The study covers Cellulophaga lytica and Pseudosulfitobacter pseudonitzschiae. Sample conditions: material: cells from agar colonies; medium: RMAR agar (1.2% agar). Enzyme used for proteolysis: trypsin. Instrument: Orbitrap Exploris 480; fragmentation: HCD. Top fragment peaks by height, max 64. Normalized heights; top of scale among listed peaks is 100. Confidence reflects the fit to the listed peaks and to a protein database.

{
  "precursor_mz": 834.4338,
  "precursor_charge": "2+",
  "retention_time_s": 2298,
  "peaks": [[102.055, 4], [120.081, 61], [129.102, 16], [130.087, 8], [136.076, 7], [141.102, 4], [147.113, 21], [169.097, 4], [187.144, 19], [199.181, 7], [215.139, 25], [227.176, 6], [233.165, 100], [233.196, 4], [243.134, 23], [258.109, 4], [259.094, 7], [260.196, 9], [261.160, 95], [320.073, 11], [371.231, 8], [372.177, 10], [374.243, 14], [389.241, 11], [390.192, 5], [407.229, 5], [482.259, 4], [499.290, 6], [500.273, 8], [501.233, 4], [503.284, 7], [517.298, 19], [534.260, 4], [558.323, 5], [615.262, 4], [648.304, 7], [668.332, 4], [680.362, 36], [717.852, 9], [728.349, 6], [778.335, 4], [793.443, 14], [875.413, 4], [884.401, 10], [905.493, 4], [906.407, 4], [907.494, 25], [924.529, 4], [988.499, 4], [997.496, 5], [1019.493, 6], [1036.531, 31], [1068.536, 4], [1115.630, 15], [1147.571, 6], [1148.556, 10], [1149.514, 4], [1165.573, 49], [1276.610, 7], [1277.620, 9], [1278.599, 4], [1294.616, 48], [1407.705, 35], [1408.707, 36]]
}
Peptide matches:
- FLLEEENLYQEIK [confident]
Chemical formula: C77H118N16O25 | Intensity explained: 84% | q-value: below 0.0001 | Order not shown by the fragments: F1-L2
Fragment matches: 102.055 (imm. E), 120.081 (imm. F), 129.102 (y1-H2O), 130.087 (y1-NH3), 136.076 (imm. Y), 147.113 (y1), 199.181 (int(LL-CO)), 215.139 (int(LE-CO)), 227.176 (int(LL)), 233.165 (a2), 243.134 (int(LE)), 258.109 (int(QE)), 259.094 (int(EE)), 260.196 (y2), 261.160 (b2), 371.231 (y3-H2O), 372.177 (int(LEE)), 374.243 (b3), 389.241 (y3), 499.290 (y4-H2O), 500.273 (y4-NH3), 503.284 (b4), 517.298 (y4), 680.362 (y5), 793.443 (y6), 875.413 (b7), 907.494 (y7), 988.499 (b8), 1019.493 (y8-NH3), 1036.531 (y8), 1147.571 (y9-H2O), 1148.556 (y9-NH3), 1165.573 (y9), 1276.610 (y10-H2O), 1277.620 (y10-H2O isotope), 1294.616 (y10), 1407.705 (y11), 1408.707 (y11 isotope)